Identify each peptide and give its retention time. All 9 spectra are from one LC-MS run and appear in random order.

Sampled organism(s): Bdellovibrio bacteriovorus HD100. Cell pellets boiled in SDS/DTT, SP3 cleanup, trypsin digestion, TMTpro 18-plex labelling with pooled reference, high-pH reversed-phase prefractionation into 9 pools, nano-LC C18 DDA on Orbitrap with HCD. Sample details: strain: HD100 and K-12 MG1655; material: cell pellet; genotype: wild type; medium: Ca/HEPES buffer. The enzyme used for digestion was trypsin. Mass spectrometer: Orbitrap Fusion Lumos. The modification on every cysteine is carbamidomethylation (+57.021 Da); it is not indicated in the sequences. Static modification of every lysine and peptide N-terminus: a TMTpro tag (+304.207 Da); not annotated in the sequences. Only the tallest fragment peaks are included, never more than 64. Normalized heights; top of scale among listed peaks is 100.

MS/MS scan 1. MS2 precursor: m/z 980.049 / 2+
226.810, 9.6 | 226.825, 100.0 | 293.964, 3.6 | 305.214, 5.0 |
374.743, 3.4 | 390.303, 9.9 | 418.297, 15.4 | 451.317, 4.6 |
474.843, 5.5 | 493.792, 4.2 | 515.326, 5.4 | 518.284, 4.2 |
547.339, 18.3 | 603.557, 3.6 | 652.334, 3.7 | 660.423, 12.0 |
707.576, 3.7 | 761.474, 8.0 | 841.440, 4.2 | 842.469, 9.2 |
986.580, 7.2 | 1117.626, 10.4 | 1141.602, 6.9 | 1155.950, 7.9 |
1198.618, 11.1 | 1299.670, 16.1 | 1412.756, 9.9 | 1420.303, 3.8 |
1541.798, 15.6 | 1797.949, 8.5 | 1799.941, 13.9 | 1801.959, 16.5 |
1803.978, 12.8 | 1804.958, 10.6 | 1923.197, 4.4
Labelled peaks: 547.339 = b2+, 1299.670 = y12+, 1541.798 = y14+, 418.297 = b1+, 660.423 = b3+, 1198.618 = y11+, 1117.626 = b8+, 390.303 = a1+, 1412.756 = y13+, 842.469 = y7+, 761.474 = b4+, 986.580 = b7+, 1141.602 = y10+, 515.326 = y4+, 305.214 = whole tag
Proposed peptide: IEITGPAMPTEVQLR (99%)
Elution time: 78.2 minutes

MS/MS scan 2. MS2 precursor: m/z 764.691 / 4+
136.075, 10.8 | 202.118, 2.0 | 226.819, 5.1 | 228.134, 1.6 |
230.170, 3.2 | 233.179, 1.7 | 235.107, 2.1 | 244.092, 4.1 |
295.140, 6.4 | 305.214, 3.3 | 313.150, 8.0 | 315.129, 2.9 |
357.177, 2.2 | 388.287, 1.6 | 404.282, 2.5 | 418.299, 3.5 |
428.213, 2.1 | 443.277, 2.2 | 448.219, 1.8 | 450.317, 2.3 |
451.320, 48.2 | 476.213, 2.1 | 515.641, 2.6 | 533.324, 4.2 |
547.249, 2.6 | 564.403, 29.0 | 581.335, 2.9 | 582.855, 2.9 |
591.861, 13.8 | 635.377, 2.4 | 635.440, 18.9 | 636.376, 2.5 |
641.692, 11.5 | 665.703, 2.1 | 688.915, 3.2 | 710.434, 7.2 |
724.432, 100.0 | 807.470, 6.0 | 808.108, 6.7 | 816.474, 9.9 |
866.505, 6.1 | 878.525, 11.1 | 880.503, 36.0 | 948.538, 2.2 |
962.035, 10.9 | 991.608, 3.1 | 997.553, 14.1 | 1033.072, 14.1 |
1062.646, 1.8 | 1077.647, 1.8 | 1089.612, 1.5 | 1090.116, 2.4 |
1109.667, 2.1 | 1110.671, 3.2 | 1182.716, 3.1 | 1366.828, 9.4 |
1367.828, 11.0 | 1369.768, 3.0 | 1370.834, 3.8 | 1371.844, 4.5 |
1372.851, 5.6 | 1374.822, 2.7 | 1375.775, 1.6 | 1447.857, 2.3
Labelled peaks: 724.432 = b11++, 451.320 = y1+, 880.503 = b14++, 564.403 = y2+, 635.440 = y3+, 997.553 = b16++, 1033.072 = b17++, 591.861 = b8++, 878.525 = y5+, 962.035 = b15++, 136.075 = imm. Y, 816.474 = b13++, 313.150 = int PSQ, 295.140 = int PSQ-H2O, 807.470 = b13-H2O++, 533.324 = b2+, 244.092 = int NE, 305.214 = whole tag, 688.915 = b10++, 1182.716 = b8+, 991.608 = y6+, 315.129 = int NEA, 582.855 = b8-H2O++, 547.249 = int PSQYA, 404.282 = b1+, 1090.116 = b18++ M+1, 1447.857 = b11+, 443.277 = b5++, 357.177 = int LNE, 476.213 = int PSQY, 428.213 = int ALNE, 235.107 = int YA, 1062.646 = y7+, 228.134 = int LN, 1089.612 = b18++
Proposed peptide: VEPVRPVTPPAPSQYAALNEAIK (99%)
Elution time: 73.1 minutes

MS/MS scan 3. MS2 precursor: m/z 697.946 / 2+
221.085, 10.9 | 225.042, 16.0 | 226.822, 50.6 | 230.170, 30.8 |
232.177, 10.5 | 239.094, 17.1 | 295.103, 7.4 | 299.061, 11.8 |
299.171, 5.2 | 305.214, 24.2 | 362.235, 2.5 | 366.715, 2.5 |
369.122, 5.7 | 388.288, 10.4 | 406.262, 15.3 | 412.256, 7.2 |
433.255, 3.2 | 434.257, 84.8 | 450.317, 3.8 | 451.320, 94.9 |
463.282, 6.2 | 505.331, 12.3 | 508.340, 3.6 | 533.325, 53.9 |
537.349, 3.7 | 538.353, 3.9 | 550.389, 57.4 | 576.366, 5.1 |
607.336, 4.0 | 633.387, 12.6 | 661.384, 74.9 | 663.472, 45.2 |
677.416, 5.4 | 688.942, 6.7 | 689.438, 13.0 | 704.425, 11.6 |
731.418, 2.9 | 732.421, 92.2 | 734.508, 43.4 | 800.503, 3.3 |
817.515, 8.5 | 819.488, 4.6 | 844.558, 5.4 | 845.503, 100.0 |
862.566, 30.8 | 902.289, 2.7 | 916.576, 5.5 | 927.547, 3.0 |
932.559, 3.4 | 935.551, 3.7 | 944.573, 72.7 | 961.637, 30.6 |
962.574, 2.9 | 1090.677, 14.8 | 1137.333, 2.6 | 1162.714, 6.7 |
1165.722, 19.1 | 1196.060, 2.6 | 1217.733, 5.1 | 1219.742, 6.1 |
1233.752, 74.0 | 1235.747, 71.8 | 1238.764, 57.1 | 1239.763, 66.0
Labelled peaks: 845.503 = b5+, 451.320 = y1+, 732.421 = b4+, 434.257 = b1+, 661.384 = b3+, 944.573 = b6+, 550.389 = y2+, 533.325 = b2+, 663.472 = y3+, 734.508 = y4+, 862.566 = y5+, 961.637 = y6+, 305.214 = whole tag, 406.262 = a1+, 689.438 = prec-NH3++, 633.387 = a3+, 505.331 = a2+, 704.425 = a4+, 817.515 = a5+, 412.256 = int VQAL, 688.942 = prec-H2O++, 916.576 = a6+, 299.171 = int VQA, 927.547 = b6-NH3+
Proposed peptide: EVQALVK (85%); else EVQAIVK (15%)
Elution time: 60.4 minutes

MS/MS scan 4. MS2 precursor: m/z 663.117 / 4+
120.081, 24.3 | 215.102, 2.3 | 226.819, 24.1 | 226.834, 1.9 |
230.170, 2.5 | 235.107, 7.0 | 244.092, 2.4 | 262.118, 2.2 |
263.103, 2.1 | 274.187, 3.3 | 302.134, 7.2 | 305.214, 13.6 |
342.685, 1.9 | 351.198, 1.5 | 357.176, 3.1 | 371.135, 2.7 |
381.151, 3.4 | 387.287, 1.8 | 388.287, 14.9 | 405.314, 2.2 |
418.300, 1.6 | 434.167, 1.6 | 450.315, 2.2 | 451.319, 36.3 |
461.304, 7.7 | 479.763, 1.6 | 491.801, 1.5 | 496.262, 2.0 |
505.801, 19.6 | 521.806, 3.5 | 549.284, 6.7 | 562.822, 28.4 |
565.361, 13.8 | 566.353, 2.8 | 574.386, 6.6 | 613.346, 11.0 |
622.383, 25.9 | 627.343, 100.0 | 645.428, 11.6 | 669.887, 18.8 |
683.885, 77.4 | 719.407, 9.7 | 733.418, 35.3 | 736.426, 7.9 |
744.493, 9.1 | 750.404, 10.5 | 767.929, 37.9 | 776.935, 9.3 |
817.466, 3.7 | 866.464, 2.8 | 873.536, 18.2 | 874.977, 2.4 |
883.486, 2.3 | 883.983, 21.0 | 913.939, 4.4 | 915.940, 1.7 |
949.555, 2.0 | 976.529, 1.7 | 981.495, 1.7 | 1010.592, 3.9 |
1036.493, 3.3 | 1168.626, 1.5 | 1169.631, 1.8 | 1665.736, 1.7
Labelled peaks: 627.343 = b9++, 683.885 = b10++, 767.929 = b12-H2O++, 451.319 = y1+, 733.418 = b11++, 562.822 = b8++, 622.383 = y3+, 120.081 = imm. F, 883.983 = b14++, 505.801 = b7++, 873.536 = b6+, 565.361 = y2+, 305.214 = whole tag, 645.428 = b4+, 776.935 = b12++, 744.493 = b5+, 736.426 = y4+, 461.304 = b2+, 302.134 = int SVD, 235.107 = int DF-CO, 574.386 = b3+, 1010.592 = b7+, 817.466 = b13-H2O++, 381.151 = int EHN, 357.176 = int NEL, 866.464 = y5-NH3+, 244.092 = int NE, 874.977 = b14-H2O++, 883.486 = y5+, 215.102 = int VD, 262.118 = int FN, 263.103 = int DF, 981.495 = y6-NH3+, 434.167 = int DFNG
Proposed peptide: GVLAVEHNELVSVDFNGNK (99%)
Elution time: 75.1 minutes

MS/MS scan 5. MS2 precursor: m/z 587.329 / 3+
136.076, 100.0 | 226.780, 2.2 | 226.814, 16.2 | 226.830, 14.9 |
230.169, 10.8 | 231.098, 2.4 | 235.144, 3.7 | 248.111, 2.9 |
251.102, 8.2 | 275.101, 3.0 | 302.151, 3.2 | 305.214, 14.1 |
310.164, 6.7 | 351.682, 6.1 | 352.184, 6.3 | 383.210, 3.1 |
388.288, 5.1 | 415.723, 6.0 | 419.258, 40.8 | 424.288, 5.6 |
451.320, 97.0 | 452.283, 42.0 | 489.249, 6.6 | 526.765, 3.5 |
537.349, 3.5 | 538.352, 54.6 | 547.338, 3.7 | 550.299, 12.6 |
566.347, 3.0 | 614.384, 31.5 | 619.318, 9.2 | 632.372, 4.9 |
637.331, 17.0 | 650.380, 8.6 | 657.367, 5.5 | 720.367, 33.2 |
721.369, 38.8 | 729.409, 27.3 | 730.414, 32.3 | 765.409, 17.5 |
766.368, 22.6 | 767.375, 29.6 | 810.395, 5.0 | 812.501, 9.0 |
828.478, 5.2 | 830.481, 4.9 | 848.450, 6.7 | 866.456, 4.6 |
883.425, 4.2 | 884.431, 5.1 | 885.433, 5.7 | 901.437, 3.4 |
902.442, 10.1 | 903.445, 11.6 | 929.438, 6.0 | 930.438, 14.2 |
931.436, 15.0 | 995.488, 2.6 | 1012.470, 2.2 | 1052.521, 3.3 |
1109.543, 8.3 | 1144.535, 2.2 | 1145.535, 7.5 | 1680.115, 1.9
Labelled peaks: 451.320 = y1+, 538.352 = y2+, 452.283 = b1+, 765.409 = b4+, 305.214 = whole tag, 650.380 = b3+, 1109.543 = b8+, 848.450 = b5-H2O+, 424.288 = a1+, 632.372 = b3-H2O+, 866.456 = b5+, 1052.521 = b7+
Proposed peptide: FPTDTEGGLSK (99%)
Elution time: 62.7 minutes

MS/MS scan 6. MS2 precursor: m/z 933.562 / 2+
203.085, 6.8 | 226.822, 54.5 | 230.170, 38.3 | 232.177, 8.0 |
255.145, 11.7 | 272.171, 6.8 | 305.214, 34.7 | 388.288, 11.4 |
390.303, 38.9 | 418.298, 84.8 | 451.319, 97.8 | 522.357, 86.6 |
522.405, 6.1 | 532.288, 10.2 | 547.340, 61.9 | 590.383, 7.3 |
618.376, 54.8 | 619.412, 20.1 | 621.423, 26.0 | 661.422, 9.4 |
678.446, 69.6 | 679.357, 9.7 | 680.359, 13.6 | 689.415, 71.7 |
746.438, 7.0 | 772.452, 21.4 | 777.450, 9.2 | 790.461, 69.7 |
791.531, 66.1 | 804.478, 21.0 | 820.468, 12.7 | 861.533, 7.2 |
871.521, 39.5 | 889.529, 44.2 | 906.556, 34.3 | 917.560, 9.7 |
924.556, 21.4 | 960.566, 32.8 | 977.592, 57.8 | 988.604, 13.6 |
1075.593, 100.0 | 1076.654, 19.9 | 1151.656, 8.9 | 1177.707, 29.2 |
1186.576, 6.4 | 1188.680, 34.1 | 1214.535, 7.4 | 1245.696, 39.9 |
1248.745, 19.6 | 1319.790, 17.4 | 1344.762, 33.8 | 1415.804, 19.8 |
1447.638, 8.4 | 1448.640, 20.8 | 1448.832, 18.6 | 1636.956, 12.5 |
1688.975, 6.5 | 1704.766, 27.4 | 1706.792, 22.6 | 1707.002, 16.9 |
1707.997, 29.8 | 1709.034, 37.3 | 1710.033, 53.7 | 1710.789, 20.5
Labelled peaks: 1075.593 = b8+, 451.319 = y1+, 522.357 = y2+, 418.298 = b1+, 689.415 = b4+, 790.461 = b5+, 678.446 = y4+, 791.531 = y5+, 547.340 = b2+, 977.592 = y7+, 618.376 = b3+, 889.529 = b6+, 1245.696 = b10+, 871.521 = b6-H2O+, 390.303 = a1+, 305.214 = whole tag, 906.556 = y6+, 1188.680 = b9+, 1344.762 = b11+, 960.566 = b7+, 1177.707 = y9+, 621.423 = y3+, 772.452 = b5-H2O+, 924.556 = prec-H2O++, 1076.654 = y8+, 1415.804 = b12+, 1248.745 = y10+, 1448.832 = y12+, 1319.790 = y11+, 661.422 = y4-NH3+, 590.383 = a3+, 861.533 = a6+
Proposed peptide: LEAATVADLGVAK (99%)
Elution time: 76.5 minutes

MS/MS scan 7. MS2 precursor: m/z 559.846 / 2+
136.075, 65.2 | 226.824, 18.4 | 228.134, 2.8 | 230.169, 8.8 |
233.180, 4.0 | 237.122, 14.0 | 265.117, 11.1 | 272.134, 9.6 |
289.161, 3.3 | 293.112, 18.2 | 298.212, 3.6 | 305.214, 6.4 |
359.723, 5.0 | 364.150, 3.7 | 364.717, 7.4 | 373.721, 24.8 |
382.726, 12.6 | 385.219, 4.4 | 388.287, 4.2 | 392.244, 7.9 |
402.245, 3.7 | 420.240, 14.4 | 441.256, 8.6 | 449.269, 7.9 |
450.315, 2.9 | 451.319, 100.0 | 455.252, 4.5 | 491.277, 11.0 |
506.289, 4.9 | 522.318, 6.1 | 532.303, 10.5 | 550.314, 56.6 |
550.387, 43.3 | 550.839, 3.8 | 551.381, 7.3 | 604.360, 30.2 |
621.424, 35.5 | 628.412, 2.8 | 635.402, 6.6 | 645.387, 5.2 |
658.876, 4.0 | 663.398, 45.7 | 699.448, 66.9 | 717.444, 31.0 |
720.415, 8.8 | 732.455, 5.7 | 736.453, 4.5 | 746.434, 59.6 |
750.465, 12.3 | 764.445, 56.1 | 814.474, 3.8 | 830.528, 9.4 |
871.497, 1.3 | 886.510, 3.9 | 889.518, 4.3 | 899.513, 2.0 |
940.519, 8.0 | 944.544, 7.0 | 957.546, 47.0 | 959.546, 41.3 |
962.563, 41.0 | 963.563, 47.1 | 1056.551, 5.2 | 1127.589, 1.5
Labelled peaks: 699.448 = y6+, 717.444 = b4+, 604.360 = b3+, 420.240 = b1+, 491.277 = b2+, 272.134 = y2-NH3+, 830.528 = b5+, 392.244 = a1+, 305.214 = whole tag, 385.219 = y3-NH3+, 550.839 = prec-H2O++, 402.245 = y3+, 289.161 = y2+, 628.412 = y5+
Proposed peptide: DALLLNR (98%)
Elution time: 58.1 minutes

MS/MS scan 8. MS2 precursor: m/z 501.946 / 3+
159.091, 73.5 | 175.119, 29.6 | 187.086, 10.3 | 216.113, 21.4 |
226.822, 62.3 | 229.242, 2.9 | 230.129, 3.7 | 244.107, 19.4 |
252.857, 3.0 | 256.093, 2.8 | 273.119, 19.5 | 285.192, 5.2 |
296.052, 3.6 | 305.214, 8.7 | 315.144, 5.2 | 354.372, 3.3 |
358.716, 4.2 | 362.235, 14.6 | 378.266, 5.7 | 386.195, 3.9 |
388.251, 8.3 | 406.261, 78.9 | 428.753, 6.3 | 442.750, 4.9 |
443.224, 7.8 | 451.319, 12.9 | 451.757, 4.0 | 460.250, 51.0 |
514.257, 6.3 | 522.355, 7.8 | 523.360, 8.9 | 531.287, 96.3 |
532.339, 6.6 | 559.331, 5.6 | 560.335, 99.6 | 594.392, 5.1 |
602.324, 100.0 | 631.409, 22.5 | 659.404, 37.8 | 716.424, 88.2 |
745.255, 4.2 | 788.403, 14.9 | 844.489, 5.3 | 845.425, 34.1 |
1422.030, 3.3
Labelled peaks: 602.324 = y6+, 560.335 = b3+, 531.287 = y5+, 716.424 = b5+, 406.261 = b1+, 159.091 = imm. W, 460.250 = y4+, 659.404 = b4+, 845.425 = y8+, 175.119 = y1+, 631.409 = a4+, 216.113 = int GW-CO, 273.119 = y2-NH3+, 244.107 = int GW, 788.403 = y7+, 305.214 = whole tag, 443.224 = y4-NH3+, 532.339 = a3+, 514.257 = y5-NH3+, 378.266 = a1+, 315.144 = int GWA, 386.195 = y7-NH3++
Proposed peptide: TPGVGWAAGIDR (99%)
Elution time: 63.9 minutes

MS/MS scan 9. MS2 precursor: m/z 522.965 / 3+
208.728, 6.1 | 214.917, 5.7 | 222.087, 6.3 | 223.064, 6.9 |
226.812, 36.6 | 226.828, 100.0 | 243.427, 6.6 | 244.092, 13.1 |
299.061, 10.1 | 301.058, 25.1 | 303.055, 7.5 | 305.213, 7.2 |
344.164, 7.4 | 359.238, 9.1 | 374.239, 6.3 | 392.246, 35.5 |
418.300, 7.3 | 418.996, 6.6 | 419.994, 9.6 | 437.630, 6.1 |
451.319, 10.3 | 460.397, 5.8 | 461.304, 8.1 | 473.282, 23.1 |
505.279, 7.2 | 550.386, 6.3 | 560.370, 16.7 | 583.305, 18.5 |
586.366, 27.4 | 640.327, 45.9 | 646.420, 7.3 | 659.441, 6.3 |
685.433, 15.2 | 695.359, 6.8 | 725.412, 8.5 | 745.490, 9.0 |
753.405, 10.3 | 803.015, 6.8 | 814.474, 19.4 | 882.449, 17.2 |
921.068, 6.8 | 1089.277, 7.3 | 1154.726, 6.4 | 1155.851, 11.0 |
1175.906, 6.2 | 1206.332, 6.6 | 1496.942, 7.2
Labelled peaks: 640.327 = b3+, 586.366 = y5+, 473.282 = y4+, 814.474 = y7+, 583.305 = b2+, 882.449 = b5+, 685.433 = y6+, 753.405 = b4+, 359.238 = y3+, 725.412 = a4+, 305.213 = whole tag
Proposed peptide: YDGIEVLNLAR (99%)
Elution time: 80.1 minutes